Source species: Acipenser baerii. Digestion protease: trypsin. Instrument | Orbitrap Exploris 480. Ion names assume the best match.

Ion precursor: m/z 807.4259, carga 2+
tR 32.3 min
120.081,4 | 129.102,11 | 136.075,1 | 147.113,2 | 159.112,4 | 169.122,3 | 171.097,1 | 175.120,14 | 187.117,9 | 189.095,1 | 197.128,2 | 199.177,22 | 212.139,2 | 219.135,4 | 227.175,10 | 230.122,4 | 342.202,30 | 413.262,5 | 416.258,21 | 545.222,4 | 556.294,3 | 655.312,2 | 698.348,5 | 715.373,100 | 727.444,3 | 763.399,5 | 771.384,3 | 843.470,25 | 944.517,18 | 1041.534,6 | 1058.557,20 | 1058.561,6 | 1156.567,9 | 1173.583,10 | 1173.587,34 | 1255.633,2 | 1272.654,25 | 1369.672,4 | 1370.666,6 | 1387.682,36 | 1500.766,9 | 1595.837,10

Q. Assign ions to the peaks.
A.
175.120	y1
416.258	y3
715.373	y6
843.470	y7
944.517	y8
1058.557	y9
1173.587	y10
1272.654	y11
1387.682	y12
1500.766	y13
227.175	b2
342.202	b3
556.294	b5
771.384	b7
698.348	y6-NH3
1041.534	y9-NH3
1156.567	y10-NH3
1255.633	y11-NH3
1369.672	y12-H2O
1370.666	y12-NH3

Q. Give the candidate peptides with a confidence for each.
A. LLDVDNTKPSDLQR, 99%

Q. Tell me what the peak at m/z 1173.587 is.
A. The signal at m/z 1173.587 corresponds to y10, namely the last 10 residues (DNTKPSDLQR), charge 1+.

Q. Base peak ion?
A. The peak at m/z 715.373 is the ion y6, which here means the last 6 residues (PSDLQR), charge 1+.

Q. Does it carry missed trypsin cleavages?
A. No missed cleavages.

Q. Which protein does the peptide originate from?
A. RNA helicase (EOD39_0614, A0A444TZ99, Acipenser ruthenus), residues 182 to 195.